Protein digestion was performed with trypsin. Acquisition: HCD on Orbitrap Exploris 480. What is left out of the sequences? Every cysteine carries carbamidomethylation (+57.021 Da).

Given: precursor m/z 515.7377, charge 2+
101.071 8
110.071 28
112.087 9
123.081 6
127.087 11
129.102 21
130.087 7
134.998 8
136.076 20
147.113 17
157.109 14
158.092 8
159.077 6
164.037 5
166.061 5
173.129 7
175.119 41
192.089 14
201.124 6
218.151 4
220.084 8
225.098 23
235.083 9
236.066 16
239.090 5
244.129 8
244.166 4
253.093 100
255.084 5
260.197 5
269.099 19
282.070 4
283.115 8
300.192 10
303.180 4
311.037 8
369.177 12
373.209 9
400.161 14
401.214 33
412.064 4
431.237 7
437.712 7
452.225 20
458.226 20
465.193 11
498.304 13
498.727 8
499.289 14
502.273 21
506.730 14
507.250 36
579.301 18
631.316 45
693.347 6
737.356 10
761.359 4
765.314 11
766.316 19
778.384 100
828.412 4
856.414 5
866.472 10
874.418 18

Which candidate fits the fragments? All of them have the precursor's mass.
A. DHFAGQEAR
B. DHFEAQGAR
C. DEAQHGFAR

B; DHFEAQGAR. Matching the b and y ions to the spectrum gives 6 for A, 9 for B and 2 for C.

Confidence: 99%
Assignments: y1 (175.119), y3 (303.180), y4 (431.237), y5 (502.273), y6 (631.316), y7 (778.384), y8(2+) (458.226), b2 (253.093), b3 (400.161), y1-H2O (157.109), y1-NH3 (158.092), y7-NH3 (761.359), b2-H2O (235.083), a2 (225.098), prec-H2O(2+) (506.730), Q immonium (101.071), H immonium (110.071), R-NH3 immonium (112.087)
Likely interfering peptide: RHGLDNYR, 2+, precursor 515.76. Ions: y3 (452.225), b5 (579.301), b6 (693.347), y6 (737.356), y7 (874.418)